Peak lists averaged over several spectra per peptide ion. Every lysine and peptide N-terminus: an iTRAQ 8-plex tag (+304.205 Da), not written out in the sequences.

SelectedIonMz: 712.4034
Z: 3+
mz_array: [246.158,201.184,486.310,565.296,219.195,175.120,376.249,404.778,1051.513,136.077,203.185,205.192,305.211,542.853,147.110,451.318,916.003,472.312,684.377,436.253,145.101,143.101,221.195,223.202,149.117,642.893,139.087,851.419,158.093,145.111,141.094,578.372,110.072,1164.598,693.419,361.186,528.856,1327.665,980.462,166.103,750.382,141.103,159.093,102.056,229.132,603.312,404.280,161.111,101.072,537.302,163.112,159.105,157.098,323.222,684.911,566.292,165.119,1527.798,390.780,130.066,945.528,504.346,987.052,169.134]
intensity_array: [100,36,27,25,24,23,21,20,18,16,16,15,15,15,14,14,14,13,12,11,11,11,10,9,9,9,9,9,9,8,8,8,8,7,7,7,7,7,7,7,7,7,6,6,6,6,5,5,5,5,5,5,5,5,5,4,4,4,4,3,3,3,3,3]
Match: AKYIAETFLEDAR - 0.99
Mods: only the fixed ones
Formula: C83[13C]14H155N23[15N]2O28
Calculated mass: 2134.1884 Da
Explained intensity: 49%
Cleavages seen: 11 of 12
Protein match: Purine nucleoside phosphorylase DeoD-type (deoD, P0ABP8)
Taxon: Escherichia coli
Order not shown by the fragments: L9-E10
Annotation: imm E 102.056 | imm Y 136.077 | y(1)-NH3 158.093 | y(1) 175.120 | y(2)-NH3 229.132 | y(2) 246.158 | cleaved tag 305.211 | y(3) 361.186 | b(1) 376.249 | b(2)^2 404.778 | b(3)^2 486.310 | b(4)^2 542.853 | b(5)^2 578.372 | y(5) 603.312 | b(6)^2 642.893 | b(7)-NH3^2 684.911 | b(7)^2 693.419 | y(6) 750.382 | y(7) 851.419 | b(11)^2 945.528 | y(8) 980.462 | y(9) 1051.513 | y(10) 1164.598 | y(11) 1327.665

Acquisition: Source species: Escherichia coli. The technique used to fragment the peptides was HCD.